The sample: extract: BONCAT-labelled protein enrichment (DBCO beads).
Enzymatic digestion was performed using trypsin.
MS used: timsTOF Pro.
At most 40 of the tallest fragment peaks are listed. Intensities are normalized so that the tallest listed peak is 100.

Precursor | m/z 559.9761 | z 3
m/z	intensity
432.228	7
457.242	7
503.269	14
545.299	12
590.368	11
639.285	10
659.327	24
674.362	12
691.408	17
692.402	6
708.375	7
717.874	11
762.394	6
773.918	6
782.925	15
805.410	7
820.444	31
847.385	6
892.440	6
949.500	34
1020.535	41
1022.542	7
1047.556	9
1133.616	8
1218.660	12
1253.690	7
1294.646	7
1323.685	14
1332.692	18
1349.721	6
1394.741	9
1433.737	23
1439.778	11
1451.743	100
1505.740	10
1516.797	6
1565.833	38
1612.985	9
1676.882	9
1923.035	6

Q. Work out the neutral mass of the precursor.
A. The expression (m/z − 1.00728) × 3 evaluates to 1676.906 Da.

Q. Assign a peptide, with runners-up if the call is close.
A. ILGAW[+3.9949]LAEETSSLRK [highly likely]

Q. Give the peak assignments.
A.
| m/z | ion |
|---|---|
| 1451.743 | y13+ |
| 1020.535 | y9+ |
| 949.500 | y8+ |
| 820.444 | y7+ |
| 1433.737 | y13-H2O+ |
| 691.408 | y6+ |
| 782.925 | y14++ |
| 1323.685 | y11+ |
| 545.299 | b5+ |
| 590.368 | y5+ |
| 717.874 | y13-NH3++ |
| 1394.741 | y12+ |
| 1133.616 | y10+ |
| 773.918 | y14-H2O++ |

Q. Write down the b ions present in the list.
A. b5.